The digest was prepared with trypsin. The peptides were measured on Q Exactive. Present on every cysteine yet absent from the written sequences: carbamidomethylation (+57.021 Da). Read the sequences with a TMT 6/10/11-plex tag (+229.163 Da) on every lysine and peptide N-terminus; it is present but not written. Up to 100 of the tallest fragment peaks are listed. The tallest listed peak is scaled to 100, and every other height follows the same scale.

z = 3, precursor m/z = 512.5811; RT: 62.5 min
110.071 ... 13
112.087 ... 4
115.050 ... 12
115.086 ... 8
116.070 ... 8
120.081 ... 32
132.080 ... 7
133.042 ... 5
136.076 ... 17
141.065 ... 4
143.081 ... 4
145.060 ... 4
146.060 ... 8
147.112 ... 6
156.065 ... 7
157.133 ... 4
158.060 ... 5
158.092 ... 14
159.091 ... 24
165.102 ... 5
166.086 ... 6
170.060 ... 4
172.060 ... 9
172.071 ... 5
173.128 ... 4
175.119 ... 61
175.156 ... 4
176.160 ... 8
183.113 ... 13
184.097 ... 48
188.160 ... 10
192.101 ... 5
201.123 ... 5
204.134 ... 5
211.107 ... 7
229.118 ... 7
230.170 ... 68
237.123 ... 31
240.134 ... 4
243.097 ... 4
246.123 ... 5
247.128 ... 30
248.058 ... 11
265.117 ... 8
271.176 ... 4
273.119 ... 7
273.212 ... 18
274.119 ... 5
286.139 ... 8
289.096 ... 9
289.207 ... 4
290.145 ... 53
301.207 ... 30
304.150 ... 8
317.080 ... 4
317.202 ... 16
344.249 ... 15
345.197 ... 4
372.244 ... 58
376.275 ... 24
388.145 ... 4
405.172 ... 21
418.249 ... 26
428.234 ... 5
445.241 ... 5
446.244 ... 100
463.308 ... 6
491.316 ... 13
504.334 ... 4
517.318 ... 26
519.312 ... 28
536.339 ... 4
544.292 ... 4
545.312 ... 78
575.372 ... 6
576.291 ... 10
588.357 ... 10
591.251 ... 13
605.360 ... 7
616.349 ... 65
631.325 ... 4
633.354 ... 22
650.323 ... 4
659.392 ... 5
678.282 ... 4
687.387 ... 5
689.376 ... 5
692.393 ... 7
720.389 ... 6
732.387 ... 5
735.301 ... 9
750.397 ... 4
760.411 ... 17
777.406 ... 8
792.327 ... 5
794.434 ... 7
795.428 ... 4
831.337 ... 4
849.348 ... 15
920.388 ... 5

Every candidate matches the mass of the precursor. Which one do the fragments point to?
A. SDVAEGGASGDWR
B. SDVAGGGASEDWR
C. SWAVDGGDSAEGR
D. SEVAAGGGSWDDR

Answer D: SEVAAGGGSWDDR. Ion matches (b and y): 2 for A, 2 for B, 2 for C and 14 for D.

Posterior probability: 99%
Ions assigned: R-17 immonium = 112.09; GG internal = 115.05; AA-28 internal = 115.09; AA internal = 143.08; GS internal = 145.06; y1-17 = 158.09; W immonium = 159.09; GGG internal = 172.07; y1 = 175.12; EV-28 internal = 201.12; EV-18 internal = 211.11; EV internal = 229.12; tag ion = 230.17; SW-28 internal = 246.12; y2-17 = 273.12; SW internal = 274.12; a1 = 289.21; y2 = 290.15; b1 = 317.20; y3-17 = 388.15; y3 = 405.17; a2 = 418.25; b2-18 = 428.23; b2 = 446.24; a3 = 517.32; b3 = 545.31; a4 = 588.36; y4 = 591.25; b4 = 616.35; a5 = 659.39; y5 = 678.28; b5 = 687.39; y6 = 735.30; y7 = 792.33; y8-18 = 831.34; y8 = 849.35; y9 = 920.39